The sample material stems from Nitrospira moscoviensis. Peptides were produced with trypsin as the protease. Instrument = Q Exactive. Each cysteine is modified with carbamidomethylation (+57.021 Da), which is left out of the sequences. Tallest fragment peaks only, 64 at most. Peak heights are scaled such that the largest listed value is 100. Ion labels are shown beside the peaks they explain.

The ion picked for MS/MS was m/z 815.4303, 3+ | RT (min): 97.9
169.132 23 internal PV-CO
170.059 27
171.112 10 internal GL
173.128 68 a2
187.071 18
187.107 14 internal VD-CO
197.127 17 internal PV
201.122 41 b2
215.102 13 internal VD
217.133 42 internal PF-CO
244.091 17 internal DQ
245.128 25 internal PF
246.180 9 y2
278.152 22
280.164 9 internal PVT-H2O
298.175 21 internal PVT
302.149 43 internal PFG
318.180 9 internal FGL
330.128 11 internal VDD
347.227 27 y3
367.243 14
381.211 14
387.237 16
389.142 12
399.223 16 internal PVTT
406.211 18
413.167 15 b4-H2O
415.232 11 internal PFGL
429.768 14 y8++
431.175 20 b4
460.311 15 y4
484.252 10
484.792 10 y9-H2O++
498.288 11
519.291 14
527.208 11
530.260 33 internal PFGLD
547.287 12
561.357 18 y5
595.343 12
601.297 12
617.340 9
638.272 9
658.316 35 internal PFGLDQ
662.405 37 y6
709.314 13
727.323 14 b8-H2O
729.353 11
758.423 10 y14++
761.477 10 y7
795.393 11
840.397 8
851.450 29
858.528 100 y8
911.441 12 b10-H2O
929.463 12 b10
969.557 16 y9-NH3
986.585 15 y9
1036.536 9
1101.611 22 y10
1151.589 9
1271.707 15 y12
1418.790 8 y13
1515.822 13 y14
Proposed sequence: TVDDVGSALAPFGLDQPVTTITVK
P(correct): 99%
Close rivals: none
Error: -6.4 ppm
Explained intensity: 72%
Source protein: DUF4340 domain-containing protein (NITMOv2_1172, A0A0K2G9H5)
Taxon: Nitrospira moscoviensis
Residues the ladder does not order: T1-V2, V5-A10, G13-L14, V23-K24